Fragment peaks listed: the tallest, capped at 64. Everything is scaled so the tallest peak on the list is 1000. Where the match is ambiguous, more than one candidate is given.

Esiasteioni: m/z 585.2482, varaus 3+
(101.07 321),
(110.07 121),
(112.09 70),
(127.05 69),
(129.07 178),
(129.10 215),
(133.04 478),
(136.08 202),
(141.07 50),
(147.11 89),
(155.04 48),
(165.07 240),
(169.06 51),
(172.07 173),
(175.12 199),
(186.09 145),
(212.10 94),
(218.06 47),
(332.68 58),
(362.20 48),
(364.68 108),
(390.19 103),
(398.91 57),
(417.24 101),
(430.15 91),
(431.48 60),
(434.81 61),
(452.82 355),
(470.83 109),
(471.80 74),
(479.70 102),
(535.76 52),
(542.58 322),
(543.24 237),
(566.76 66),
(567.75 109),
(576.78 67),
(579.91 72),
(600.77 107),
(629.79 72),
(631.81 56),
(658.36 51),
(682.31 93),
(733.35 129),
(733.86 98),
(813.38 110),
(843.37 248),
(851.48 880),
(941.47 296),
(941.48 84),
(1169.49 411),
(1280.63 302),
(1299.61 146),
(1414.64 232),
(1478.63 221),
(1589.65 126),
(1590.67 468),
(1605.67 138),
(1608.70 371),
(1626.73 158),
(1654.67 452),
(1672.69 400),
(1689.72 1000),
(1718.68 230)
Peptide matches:
1) M(+15.99)QDYNKDDM(+15.99)SYRR (0.90)
Modifications: oxidation on M1 and oxidation on M9; Molecular formula: C70H108N22O27S2; Intensity explained: 18%; Cleavages seen: 7 of 12; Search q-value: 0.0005; Species: Homo sapiens; Observed mass: 1752.723 Da; Order not fixed by the main ion series: M1-Q2, N5-K6, M9-R12
Peak identities:
(101.07 321) "immonium Q",
(110.07 121) "none",
(112.09 70) "immonium R-NH3",
(127.05 69) "none",
(129.07 178) "none",
(129.10 215) "none",
(133.04 478) "none",
(136.08 202) "immonium Y",
(141.07 50) "none",
(147.11 89) "none",
(155.04 48) "none",
(165.07 240) "none",
(169.06 51) "none",
(172.07 173) "none",
(175.12 199) "y1+",
(186.09 145) "none",
(212.10 94) "b2-CH4SO+",
(218.06 47) "none",
(332.68 58) "y5-CH4SO++",
(362.20 48) "none",
(364.68 108) "y5++",
(390.19 103) "none",
(398.91 57) "none",
(417.24 101) "none",
(430.15 91) "none",
(431.48 60) "none",
(434.81 61) "none",
(452.82 355) "none",
(470.83 109) "none",
(471.80 74) "none",
(479.70 102) "y7++",
(535.76 52) "none",
(542.58 322) "none",
(543.24 237) "none",
(566.76 66) "none",
(567.75 109) "none",
(576.78 67) "none",
(579.91 72) "none",
(600.77 107) "y9++",
(629.79 72) "none",
(631.81 56) "none",
(658.36 51) "none",
(682.31 93) "y10++",
(733.35 129) "none",
(733.86 98) "none",
(813.38 110) "none",
(843.37 248) "y6+",
(851.48 880) "none",
(941.47 296) "none",
(941.48 84) "none",
(1169.49 411) "none",
(1280.63 302) "none",
(1299.61 146) "y10-CH4SO+",
(1414.64 232) "none",
(1478.63 221) "y11+",
(1589.65 126) "y12-NH3+",
(1590.67 468) "none",
(1605.67 138) "none",
(1608.70 371) "none",
(1626.73 158) "none",
(1654.67 452) "none",
(1672.69 400) "none",
(1689.72 1000) "none",
(1718.68 230) "none"

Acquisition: Origin (species): Homo sapiens. Protease used: trypsin. What were the spectra measured on? Q Exactive. Peaks come from MaxQuant's processed lists, in which most multiply charged fragments are given as 1+.